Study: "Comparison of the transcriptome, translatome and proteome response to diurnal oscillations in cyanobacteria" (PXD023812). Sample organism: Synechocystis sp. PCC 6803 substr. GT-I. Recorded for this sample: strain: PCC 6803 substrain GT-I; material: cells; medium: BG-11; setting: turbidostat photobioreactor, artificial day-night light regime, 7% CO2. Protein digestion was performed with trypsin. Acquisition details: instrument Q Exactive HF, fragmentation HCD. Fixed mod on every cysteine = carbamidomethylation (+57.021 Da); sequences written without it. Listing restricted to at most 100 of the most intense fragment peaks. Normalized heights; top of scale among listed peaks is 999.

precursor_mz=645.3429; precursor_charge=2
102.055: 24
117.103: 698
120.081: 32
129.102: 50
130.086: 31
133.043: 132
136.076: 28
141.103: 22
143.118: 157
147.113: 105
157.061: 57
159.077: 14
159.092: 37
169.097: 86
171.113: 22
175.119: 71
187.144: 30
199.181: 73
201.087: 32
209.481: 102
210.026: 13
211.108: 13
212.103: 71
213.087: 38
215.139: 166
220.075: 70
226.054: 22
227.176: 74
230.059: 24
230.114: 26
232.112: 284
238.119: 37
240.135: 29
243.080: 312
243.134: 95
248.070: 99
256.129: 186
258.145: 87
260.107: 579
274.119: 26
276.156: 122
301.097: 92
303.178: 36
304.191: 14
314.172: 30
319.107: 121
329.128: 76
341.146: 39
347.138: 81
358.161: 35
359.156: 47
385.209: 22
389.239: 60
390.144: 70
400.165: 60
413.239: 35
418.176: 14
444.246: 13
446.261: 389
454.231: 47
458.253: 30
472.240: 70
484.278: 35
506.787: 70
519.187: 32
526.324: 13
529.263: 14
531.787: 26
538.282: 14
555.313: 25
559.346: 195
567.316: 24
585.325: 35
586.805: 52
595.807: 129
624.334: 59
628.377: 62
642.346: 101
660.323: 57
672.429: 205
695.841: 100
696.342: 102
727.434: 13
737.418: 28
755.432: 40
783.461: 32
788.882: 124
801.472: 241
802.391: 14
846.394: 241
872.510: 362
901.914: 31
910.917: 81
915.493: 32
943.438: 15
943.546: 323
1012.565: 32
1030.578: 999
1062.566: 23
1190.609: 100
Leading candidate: VCSAAELLGIEK
Posterior probability: 99%
Monoisotopic mass: 1288.6697 Da
Mass error: +1.2 ppm
Backbone bonds with an ion: 11 of 11
Protein: Osmoprotective compounds uptake ATP-binding protein GgtA (ggtA, Q79EE4)
Residues: 114-125
Protein's organism: Synechocystis sp.
Ion assignments:
102.055: imm(E)
129.102: y1-H2O
130.086: y1-NH3
133.043: imm(C(cam))
143.118: internal LG-CO
147.113: y1
159.077: internal SA
171.113: internal LG
199.181: internal LL-CO
201.087: internal AE
212.103: internal SAA-H2O
215.139: internal EL-CO
220.075: internal CS-CO
227.176: internal LL
230.059: internal CS-H2O
230.114: internal SAA
232.112: a2
243.134: internal EL
248.070: internal CS
258.145: y2-H2O
260.107: b2
276.156: y2
301.097: internal CSA-H2O
314.172: internal AEL
319.107: internal CSA
329.128: b3-H2O
347.138: b3
359.156: internal SAAE
385.209: internal AAEL
389.239: y3
390.144: internal CSAA
400.165: b4-H2O
413.239: internal ELLG
418.176: b4
446.261: y4
506.787: y10-H2O++
559.346: y5
586.805: y11-H2O++
595.807: y11++
672.429: y6
783.461: y7-H2O
801.472: y7
872.510: y8
943.546: y9
1012.565: y10-H2O
1030.578: y10
1190.609: y11